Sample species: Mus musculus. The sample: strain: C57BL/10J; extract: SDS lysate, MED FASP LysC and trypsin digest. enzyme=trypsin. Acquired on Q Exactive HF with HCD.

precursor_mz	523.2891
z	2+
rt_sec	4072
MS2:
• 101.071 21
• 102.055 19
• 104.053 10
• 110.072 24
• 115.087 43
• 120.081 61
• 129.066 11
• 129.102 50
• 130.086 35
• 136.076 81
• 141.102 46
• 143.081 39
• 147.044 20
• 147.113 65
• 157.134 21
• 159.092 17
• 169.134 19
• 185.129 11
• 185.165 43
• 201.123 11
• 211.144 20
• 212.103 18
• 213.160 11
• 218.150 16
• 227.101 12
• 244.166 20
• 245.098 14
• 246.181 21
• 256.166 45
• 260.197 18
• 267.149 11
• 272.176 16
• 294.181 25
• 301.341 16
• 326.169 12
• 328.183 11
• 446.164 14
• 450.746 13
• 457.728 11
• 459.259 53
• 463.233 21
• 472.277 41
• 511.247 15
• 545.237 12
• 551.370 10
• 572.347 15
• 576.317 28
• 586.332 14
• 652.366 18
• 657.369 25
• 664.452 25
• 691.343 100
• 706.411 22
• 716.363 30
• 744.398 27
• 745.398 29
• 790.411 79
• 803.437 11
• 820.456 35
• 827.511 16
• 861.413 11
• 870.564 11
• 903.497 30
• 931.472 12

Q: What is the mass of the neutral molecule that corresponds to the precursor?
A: Mass (neutral) 1044.564 Da, computed as (m/z − 1.00728) × 2.

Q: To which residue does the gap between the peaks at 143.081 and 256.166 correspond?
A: The residue mass of leucine or isoleucine (L/I) is 113.084, which matches the gap of 113.085.

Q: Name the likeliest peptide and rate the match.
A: AALVDINCVK, high

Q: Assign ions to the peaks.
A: 691.343 = y6, 790.411 = y7, 147.113 = y1, 129.102 = y1-H2O, 256.166 = b3, 115.087 = a2, 143.081 = b2, 130.086 = y1-NH3, 903.497 = y8, 576.317 = y5, 246.181 = y2, 463.233 = y4
Probable second peptide in the scan: SRLQTAPVPM(ox)PDLK, charge 3, m/z 523.62; its peaks: 260.197 = y2, 472.277 = y4, 586.332 = b5, 657.369 = b6, 716.363 = y6